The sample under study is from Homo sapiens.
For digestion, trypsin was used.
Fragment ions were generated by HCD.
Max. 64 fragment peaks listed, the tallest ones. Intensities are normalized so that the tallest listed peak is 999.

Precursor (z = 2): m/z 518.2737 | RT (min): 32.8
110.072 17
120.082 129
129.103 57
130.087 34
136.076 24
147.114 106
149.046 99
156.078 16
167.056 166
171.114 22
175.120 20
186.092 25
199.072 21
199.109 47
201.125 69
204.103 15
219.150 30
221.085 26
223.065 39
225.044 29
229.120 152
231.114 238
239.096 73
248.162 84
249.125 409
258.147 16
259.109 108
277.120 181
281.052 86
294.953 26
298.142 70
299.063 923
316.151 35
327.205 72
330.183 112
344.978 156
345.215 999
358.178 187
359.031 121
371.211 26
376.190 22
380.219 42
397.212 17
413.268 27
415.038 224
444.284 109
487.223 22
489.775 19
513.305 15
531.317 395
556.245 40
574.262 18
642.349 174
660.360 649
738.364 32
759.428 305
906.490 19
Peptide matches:
1. EFVQ[+0.9840]SVPTK [99%]
Error: +4.3 ppm
Intensity explained: 63%
Source protein: ADP-ribosylation factor-like protein 4D (ARL4D, P49703)
Residues: 45-53
Matched peaks:
- imm. F, 120.08
- y1-H2O, 129.10
- y1-NH3, 130.09
- y1, 147.11
- internal PT-CO, 171.11
- internal PT, 199.11
- internal VQ[+0.9840]-CO, 201.13
- internal VQ[+0.9840], 229.12
- y2, 248.16
- a2, 249.13
- b2-H2O, 259.11
- b2, 277.12
- internal VQ[+0.9840]S-H2O, 298.14
- internal VQ[+0.9840]S, 316.15
- y3-H2O, 327.21
- y3, 345.22
- b3-H2O, 358.18
- y7-H2O²⁺, 371.21
- b3, 376.19
- y7²⁺, 380.22
- y4, 444.28
- b4-H2O, 487.22
- y5-H2O, 513.31
- y5, 531.32
- y6-H2O, 642.35
- y6, 660.36
- y7, 759.43
- y8, 906.49